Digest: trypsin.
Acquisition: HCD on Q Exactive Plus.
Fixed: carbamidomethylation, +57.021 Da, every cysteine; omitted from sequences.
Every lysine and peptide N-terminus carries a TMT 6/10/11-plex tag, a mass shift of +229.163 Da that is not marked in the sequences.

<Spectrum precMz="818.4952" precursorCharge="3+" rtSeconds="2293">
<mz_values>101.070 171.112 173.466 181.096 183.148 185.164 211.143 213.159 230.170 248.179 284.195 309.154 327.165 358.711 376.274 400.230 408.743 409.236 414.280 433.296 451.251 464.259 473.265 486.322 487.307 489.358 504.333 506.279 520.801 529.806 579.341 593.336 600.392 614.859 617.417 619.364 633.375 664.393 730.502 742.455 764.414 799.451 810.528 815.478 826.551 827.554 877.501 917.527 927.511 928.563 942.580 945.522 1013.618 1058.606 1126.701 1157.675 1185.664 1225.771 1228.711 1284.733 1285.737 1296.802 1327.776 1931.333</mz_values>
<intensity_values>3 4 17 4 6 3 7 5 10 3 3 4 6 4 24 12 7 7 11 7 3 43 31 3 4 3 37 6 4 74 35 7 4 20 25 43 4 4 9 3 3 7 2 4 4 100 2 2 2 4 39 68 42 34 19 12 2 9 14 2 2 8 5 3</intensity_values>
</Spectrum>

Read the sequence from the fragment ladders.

With m/z 818.4952 and charge 3+, the precursor has a neutral mass of 2452.464 Da.

Reading the y ions from the C-terminus, with water plus a proton (19.018) as the start:
y1 376.274: +357.256 = K(+229.16)
y2 504.333: +128.059 = Q
y3 617.417: +113.084 = L/I
y4 730.502: +113.085 = L/I
y5 827.554: +97.052 = P
y6 942.580: +115.026 = D
y7 1013.618: +71.038 = A
y8 1126.701: +113.083 = L/I
y9 1225.771: +99.070 = V
y10 1296.802: +71.031 = A
Subtract the last y ion from the whole peptide (MH+): 1156.67 = a gap (residues unknown)

b ions read from the N-terminal end; the starting point is a proton (1.007):
b2 506.279: +505.272 = a gap (could be E + F, after taking off the terminal +229.16, in either order)
b3 619.364: +113.085 = L/I
b ion 945.522: +326.158 = a gap (residues unknown)
b ion 1058.606: +113.084 = L/I
b ion 1157.675: +99.069 = V
b ion 1228.711: +71.036 = A
b ion 1327.776: +99.065 = V

These steps get as far as [505.272 Da]L[326.158 Da]LVAVLADPLLQK, leaving the gaps open. L = Leu or Ile.

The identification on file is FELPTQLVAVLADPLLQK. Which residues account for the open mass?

Gap 505.272 -> (+229.16)-FE (505.274)
Gap 326.158 -> PTQ (326.159)
The whole peptide comes to 2452.471 Da, against 2452.464 measured.

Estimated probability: 99%
Annotation: 101.07 = immonium Q | 171.11 = int. VA | 183.15 = int. LP-CO | 185.16 = int. LV-CO | 211.14 = int. LP | 213.16 = int. LV | 230.17 = whole tag | 284.20 = int. LVA | 309.15 = int. PTQ-H2O | 327.17 = int. PTQ | 376.27 = y(1) | 414.28 = y(5)^2 | 486.32 = y(2)-H2O | 487.31 = y(2)-NH3 | 504.33 = y(2) | 506.28 = b(2) | 600.39 = y(3)-NH3 | 617.42 = y(3) | 619.36 = b(3) | 730.50 = y(4) | 799.45 = b(5)-H2O | 810.53 = y(5)-NH3 | 827.55 = y(5) | 917.53 = a(6) | 927.51 = b(6)-H2O | 942.58 = y(6) | 945.52 = b(6) | 1013.62 = y(7) | 1058.61 = b(7) | 1126.70 = y(8) | 1157.68 = b(8) | 1225.77 = y(9) | 1228.71 = b(9) | 1296.80 = y(10) | 1327.78 = b(10)